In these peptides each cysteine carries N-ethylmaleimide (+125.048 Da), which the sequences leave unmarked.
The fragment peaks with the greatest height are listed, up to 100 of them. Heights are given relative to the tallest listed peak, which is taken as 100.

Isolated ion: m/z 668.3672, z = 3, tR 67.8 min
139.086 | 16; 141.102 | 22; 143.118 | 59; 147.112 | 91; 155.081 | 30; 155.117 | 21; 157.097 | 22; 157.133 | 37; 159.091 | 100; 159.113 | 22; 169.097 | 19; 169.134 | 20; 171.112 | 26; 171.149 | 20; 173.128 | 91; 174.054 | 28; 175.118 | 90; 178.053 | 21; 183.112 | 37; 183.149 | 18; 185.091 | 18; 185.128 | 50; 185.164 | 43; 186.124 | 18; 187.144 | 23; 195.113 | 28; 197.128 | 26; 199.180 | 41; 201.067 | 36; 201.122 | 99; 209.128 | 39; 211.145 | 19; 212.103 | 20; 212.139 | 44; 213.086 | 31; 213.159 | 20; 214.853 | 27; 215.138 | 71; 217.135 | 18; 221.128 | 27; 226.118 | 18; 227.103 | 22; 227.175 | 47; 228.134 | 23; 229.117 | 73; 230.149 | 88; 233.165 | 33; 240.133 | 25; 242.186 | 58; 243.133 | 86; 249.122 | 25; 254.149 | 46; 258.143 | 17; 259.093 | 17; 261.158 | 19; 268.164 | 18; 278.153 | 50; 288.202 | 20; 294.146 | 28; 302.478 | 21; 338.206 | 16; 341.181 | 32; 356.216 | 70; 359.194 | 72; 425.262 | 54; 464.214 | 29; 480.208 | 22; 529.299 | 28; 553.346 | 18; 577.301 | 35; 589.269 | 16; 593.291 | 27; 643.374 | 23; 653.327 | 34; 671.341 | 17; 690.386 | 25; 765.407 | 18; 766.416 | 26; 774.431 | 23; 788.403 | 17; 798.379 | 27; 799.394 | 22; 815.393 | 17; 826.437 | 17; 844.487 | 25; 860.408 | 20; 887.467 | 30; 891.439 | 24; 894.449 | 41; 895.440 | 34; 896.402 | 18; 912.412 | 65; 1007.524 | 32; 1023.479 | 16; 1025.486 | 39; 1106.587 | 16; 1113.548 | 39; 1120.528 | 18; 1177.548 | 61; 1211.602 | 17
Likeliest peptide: TKEILLKGPDW(diox)ILGEMK
Confidence: 0.85
PTMs: dioxidation on W11
Elemental formula: C91H151N21O27S
Precursor error: -0.6 ppm
Cleavages seen: 12 of 16
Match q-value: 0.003
Marked peaks: y1+ at 147.112 | immonium W at 159.091 | b2-H2O+ at 212.139 | b2+ at 230.149 | y2+ at 278.153 | int. EIL-H2O at 338.206 | b3-H2O+ at 341.181 | int. EIL at 356.216 | b3+ at 359.194 | y4+ at 464.214 | y5+ at 577.301 | y11++ at 653.327 | y6+ at 690.386 | y13++ at 766.416 | y15++ at 887.467 | y7-NH3+ at 891.439 | y8+ at 1023.479 | y9+ at 1120.528 | y10+ at 1177.548

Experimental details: Sample: Rattus norvegicus. Mitochondria isolated from perfused hearts; proteins briefly run into SDS-PAGE, single band excised, trypsin digested; label-free LC-MS/MS on Q Exactive HF. Sample details: material: cardiac mitochondria; treatment: ex vivo ischemia-reperfusion; medium: hyperglycemic Krebs-Henseleit buffer. The digestion used trypsin. The spectra were recorded on Q Exactive HF.